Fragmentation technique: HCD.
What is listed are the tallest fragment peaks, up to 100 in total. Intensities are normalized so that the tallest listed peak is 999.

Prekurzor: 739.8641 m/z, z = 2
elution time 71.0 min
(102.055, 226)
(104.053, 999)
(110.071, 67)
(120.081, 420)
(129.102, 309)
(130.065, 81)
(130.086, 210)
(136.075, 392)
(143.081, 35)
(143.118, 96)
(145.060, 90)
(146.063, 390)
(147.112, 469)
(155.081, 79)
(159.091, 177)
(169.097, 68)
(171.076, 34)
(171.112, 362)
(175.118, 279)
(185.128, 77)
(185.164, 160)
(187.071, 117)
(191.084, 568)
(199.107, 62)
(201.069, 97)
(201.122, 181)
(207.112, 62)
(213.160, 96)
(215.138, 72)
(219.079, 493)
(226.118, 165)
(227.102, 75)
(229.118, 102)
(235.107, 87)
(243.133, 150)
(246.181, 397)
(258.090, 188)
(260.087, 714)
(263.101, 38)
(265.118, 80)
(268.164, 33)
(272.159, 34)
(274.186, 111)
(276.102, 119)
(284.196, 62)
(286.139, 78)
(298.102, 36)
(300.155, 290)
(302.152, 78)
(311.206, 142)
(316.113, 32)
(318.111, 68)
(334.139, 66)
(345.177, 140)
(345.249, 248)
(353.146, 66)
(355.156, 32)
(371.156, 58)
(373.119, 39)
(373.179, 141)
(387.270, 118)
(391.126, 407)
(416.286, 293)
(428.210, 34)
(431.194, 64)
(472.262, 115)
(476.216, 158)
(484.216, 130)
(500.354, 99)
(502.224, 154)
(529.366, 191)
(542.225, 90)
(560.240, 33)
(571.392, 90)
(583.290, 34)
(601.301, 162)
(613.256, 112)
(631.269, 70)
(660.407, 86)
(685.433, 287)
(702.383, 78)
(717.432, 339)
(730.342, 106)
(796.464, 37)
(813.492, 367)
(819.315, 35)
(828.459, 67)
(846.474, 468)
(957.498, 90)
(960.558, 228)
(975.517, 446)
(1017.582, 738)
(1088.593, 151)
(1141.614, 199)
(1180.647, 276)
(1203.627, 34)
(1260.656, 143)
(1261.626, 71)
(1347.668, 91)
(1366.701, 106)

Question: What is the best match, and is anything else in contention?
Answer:
1) MSGDLEEGMLAVVK (0.99)

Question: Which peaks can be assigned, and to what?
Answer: {"y1": 147.11, "y2": 246.18, "y3": 345.25, "y4": 416.29, "y5": 529.37, "y6": 660.41, "y7": 717.43, "y8": 846.47, "y9": 975.52, "y10": 1088.59, "y11": 1203.63, "y12": 1260.66, "y13": 1347.67, "b2": 219.08, "b3": 276.10, "b4": 391.13, "b8": 819.32, "y1-H2O": 129.10, "y1-NH3": 130.09, "y8-H2O": 828.46, "y9-H2O": 957.50, "b2-H2O": 201.07, "b3-H2O": 258.09, "b4-H2O": 373.12, "a2": 191.08, "internal SGD": 260.09, "internal LAV": 284.20, "internal GDL": 286.14, "internal EEG-H2O": 298.10, "internal GML": 302.15, "internal EEG": 316.11, "internal EGM": 318.11, "internal EGML": 431.19, "Imm-E": 102.06, "Imm-M": 104.05}

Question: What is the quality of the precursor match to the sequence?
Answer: The m/z calculates to 739.8651, so the error is -1.4 ppm.